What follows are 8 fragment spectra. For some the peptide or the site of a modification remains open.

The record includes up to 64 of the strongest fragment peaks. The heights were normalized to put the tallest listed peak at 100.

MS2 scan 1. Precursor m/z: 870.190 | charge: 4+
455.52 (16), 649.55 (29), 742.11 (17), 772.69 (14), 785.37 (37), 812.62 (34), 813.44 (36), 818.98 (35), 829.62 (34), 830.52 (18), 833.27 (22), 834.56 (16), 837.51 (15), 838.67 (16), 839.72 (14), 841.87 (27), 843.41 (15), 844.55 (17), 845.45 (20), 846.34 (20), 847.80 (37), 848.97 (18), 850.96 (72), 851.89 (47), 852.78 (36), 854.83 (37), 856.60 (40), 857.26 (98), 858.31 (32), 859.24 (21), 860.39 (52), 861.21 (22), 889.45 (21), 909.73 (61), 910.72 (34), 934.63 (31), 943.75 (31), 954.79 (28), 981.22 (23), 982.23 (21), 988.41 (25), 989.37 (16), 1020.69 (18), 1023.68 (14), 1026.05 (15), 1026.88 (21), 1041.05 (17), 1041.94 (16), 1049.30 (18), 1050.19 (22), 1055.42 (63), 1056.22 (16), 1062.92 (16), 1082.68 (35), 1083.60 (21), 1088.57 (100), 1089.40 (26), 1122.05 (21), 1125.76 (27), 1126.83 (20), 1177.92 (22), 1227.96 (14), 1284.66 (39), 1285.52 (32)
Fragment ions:
| m/z | ion |
|---|---|
| 649.55 | y5 |
| 812.62 | y6 +Y |
| 909.73 | y7 +P |
| 455.52 | y7²⁺ |
| 1023.68 | y8 +N |
| 1041.05 | y17²⁺ |
| 1055.42 | y27³⁺ |
| 1088.57 | y28³⁺ +V |
| 1227.96 | b22²⁺ |
| 1284.66 | b23²⁺ +N |
| 889.45 | b24³⁺ +P |
| 943.75 | b25³⁺ +Y |
| 785.37 | b21³⁺ or b8-H2O |
| 818.98 | b22³⁺ or y13²⁺ |
| 910.72 | y7 M+1 |
Peptide: LTVSN(deam)TADRPIQVGSHYHFVETNPYLVFDR with an M+1 precursor
Reliability: 70%
Close rivals: LTVSNTADRPIQ(deam)VGSHYHFVETNPYLVFDR with an M+1 precursor (15%)

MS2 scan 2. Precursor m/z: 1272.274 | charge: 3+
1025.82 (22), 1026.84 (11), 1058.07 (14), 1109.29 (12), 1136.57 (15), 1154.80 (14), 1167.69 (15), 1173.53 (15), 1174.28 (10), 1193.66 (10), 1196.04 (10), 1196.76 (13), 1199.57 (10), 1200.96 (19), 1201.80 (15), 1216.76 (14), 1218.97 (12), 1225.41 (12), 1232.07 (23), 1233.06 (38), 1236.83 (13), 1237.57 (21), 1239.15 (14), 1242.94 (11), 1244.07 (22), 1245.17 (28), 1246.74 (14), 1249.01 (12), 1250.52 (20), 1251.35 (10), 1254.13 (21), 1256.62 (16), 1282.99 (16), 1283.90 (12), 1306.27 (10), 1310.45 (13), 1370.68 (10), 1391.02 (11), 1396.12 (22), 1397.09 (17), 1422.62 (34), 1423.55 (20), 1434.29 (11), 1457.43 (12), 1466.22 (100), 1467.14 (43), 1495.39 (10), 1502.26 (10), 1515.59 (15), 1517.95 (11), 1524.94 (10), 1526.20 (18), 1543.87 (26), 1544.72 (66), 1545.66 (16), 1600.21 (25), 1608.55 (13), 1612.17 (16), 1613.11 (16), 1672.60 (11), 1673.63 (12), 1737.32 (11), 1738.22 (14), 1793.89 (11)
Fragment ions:
| m/z | ion |
|---|---|
| 1136.57 | y20²⁺ |
| 1200.96 | y21²⁺ +E |
| 1422.62 | y25²⁺ |
| 1466.22 | y26²⁺ +S |
| 1608.55 | y29²⁺ +QGV |
| 1737.32 | y31²⁺ +EE |
| 1396.12 | b25²⁺ |
| 1793.89 | y32²⁺ or b17-H2O |
Peptide: QVLEEQGVSSQDIEGVLEELQDHVESIDM(ox)AN(deam)DLK with an M+1 precursor
Reliability: 45%
Close rivals: QVLEEQGVSSQDIEGVLEELQ(deam)DHVESIDM(ox)ANDLK with an M+1 precursor (15%)

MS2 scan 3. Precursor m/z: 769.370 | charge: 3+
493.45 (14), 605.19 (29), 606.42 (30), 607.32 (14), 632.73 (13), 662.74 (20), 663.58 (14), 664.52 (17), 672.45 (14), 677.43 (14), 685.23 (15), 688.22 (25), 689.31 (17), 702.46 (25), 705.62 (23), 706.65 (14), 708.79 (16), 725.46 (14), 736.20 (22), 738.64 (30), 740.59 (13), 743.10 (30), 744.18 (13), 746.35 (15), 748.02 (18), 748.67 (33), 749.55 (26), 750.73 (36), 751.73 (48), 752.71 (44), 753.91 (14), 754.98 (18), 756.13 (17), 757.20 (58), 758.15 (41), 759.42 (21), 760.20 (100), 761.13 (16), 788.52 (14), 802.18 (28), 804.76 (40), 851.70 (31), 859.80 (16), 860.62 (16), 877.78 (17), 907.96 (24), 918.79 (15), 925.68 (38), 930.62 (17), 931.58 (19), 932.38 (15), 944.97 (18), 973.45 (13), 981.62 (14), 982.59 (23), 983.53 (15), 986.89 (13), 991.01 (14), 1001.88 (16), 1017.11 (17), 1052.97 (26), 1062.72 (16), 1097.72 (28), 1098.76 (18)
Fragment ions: none
Peptide: not identified

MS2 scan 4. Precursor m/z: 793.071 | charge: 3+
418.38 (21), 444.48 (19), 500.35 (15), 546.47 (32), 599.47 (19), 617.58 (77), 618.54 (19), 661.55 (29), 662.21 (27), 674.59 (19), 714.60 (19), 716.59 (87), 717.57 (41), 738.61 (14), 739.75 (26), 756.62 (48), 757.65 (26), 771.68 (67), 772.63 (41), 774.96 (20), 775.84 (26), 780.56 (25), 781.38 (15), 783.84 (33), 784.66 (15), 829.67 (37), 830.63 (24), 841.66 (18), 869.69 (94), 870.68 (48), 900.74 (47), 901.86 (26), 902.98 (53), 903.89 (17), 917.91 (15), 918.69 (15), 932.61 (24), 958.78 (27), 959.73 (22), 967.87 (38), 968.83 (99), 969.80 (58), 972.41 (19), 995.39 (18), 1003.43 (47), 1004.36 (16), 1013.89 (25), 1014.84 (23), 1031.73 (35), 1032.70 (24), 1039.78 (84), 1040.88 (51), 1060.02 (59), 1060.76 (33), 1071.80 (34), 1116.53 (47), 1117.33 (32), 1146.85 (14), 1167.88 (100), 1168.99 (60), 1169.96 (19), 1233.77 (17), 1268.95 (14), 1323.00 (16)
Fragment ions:
| m/z | ion |
|---|---|
| 444.48 | y4 |
| 714.60 | y7 +NGV |
| 771.68 | y8 +G |
| 900.74 | y9 +E |
| 932.61 | b8 |
| 1031.73 | b9 +V |
| 1146.85 | b10 +D |
| 1233.77 | b11 +S |
| 617.58 | b11²⁺ |
| 739.75 | b13²⁺ +ML |
| 967.87 | b18²⁺ |
| 1003.43 | b19²⁺ +A |
| 1116.53 | b21²⁺ +II |
| 958.78 | b18-H2O²⁺ |
| 1013.89 | y10 or y19-H2O²⁺ |
| 772.63 | y8 M+1 |
| 901.86 | y9 M+1 |
| 1032.70 | b9 M+1 |
Peptide: AFDVEEQIVDSMLEGNGVAIIK
Reliability: 90%
Chemical formula: C104H169N25O36S
Monoisotopic mass: 2376.1883 Da

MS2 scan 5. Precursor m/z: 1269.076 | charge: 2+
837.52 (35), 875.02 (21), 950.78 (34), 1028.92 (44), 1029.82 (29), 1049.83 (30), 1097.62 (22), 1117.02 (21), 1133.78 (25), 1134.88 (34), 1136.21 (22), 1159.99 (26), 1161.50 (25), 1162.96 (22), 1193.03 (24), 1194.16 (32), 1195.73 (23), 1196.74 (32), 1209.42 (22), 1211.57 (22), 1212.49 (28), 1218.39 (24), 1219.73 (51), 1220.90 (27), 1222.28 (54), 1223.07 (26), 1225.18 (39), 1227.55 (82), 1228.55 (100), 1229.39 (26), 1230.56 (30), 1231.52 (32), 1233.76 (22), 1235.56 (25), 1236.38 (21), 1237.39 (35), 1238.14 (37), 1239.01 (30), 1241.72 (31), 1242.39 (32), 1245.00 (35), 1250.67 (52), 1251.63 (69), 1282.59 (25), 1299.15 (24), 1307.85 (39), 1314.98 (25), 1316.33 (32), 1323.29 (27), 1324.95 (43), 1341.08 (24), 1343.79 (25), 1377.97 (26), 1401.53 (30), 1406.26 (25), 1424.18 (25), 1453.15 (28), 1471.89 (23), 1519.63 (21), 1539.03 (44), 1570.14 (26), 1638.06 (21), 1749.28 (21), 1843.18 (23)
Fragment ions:
| m/z | ion |
|---|---|
| 837.52 | y8 |
| 950.78 | y9 +I |
| 1049.83 | y10 +V |
| 1196.74 | y11 +M(ox) |
| 1324.95 | y12 +Q |
| 1424.18 | y13 +V |
| 1539.03 | y14 +D |
Peptide: QQAFGYSSEDVQM(ox)VIESMASQGK with an M+1 precursor
Reliability: 70%

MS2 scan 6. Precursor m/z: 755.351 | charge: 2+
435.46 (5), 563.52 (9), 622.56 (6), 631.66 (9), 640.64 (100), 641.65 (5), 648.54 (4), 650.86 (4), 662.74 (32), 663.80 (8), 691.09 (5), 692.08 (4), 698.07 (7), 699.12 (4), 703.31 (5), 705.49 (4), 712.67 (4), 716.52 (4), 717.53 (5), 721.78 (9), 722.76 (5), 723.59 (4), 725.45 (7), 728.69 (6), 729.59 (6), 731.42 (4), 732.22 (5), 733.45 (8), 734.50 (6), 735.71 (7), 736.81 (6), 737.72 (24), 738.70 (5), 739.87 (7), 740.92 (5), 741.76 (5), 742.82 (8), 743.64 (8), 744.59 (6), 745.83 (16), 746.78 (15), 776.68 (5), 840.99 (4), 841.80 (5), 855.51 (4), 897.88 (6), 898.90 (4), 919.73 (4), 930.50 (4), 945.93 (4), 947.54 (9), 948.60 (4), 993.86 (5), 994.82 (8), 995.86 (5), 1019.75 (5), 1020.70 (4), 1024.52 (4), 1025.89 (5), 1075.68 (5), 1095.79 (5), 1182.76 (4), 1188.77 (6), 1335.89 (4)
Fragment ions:
| m/z | ion |
|---|---|
| 435.46 | y3 +LFR |
| 563.52 | y4 +Q |
| 662.74 | y5 +V |
| 776.68 | y6 +N |
| 1095.79 | y8 +TW(diox) |
| 1182.76 | y9 +S |
| 640.64 | y10²⁺ +P |
| 698.07 | y11²⁺ +D |
| 734.50 | b6 |
| 947.54 | b8 +NV |
| 1075.68 | b9 +Q |
| 1188.77 | b10 +L |
| 1335.89 | b11 +F |
| 631.66 | y10-H2O²⁺ |
| 716.52 | b6-H2O |
| 930.50 | b8-NH3 |
| 663.80 | y5 M+1 |
| 948.60 | b8 M+1 |
Peptide: DDPSTW(diox)NVQLFR
Reliability: 90%
Chemical formula: C66H96N18O23
Monoisotopic mass: 1508.6896 Da

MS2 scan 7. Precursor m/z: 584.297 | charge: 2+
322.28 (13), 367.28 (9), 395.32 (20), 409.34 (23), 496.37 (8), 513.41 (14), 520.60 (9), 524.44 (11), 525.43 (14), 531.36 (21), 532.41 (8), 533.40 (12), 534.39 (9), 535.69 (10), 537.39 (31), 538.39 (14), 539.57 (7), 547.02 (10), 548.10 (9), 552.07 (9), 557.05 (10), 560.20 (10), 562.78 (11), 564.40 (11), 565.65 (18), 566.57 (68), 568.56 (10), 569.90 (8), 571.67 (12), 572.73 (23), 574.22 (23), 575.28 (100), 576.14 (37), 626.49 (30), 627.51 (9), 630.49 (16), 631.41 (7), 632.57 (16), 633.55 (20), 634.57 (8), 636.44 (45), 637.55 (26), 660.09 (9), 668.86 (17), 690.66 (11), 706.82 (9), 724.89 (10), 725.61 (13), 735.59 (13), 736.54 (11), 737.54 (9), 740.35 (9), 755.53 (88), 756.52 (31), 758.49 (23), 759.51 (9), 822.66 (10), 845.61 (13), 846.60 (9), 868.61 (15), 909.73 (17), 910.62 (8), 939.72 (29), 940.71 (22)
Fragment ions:
| m/z | ion |
|---|---|
| 322.28 | y2 +FR |
| 409.34 | y3 +S |
| 537.39 | y4 +Q |
| 636.44 | y5 +V |
| 735.59 | y6 +V |
| 822.66 | y7 +S |
| 909.73 | y8 +S |
| 531.36 | b6 |
| 630.49 | b7 +V |
| 758.49 | b8 +Q |
| 575.28 | precursor-H2O²⁺ |
| 532.41 | b6 M+1 |
| 538.39 | y4 M+1 |
| 631.41 | b7 M+1 |
| 759.51 | b8 M+1 |
| 910.62 | y8 M+1 |
Peptide: GAESSVVQSFR with an M+1 precursor
Reliability: 99%
Chemical formula: C49H79N15O18
Monoisotopic mass: 1165.5728 Da

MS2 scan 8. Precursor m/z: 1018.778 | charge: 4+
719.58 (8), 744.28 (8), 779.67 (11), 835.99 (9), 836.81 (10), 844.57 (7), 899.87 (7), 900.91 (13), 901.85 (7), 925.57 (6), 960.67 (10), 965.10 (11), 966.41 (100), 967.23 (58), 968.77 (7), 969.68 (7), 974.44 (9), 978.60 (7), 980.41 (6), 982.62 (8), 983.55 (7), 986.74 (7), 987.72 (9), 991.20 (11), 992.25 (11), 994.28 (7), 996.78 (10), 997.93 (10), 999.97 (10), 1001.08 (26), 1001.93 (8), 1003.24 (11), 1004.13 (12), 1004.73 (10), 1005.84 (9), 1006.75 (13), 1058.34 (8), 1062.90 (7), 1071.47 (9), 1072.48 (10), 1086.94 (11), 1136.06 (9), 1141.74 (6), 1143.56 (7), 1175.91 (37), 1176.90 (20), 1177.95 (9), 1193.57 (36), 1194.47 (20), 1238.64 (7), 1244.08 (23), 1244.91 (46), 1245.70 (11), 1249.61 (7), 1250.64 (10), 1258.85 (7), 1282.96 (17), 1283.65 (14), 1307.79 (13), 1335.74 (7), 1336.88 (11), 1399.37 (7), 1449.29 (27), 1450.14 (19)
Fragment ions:
| m/z | ion |
|---|---|
| 744.28 | y6 |
| 779.67 | y14²⁺ |
| 835.99 | y15²⁺ +L |
| 965.10 | y17²⁺ +EE |
| 1071.47 | y19²⁺ +IV |
| 1193.57 | y21²⁺ +DE |
| 1249.61 | y22²⁺ +I |
| 1335.74 | y24²⁺ +GD |
| 1004.13 | y27³⁺ +LPE |
| 1141.74 | y30³⁺ +HEF |
| 1244.08 | y33³⁺ +PPL |
| 1175.91 | b10 |
| 1072.48 | b19²⁺ |
| 966.41 | y26³⁺ or b17²⁺ |
| 1176.90 | b10 M+1 |
Peptide: LLDPPLHEFLPEGDIDEIVEELAAETGVREEDVLLR with an M+1 precursor
Reliability: 85%
Chemical formula: C181H288N44O62
Monoisotopic mass: 4070.0736 Da

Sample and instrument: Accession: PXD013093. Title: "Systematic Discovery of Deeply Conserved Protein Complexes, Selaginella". Species of origin: Selaginella moellendorffii. Proteolysis was carried out with trypsin. MS used: Orbitrap Fusion Lumos. Low-resolution MS/MS; allow 0.5 m/z on fragment masses.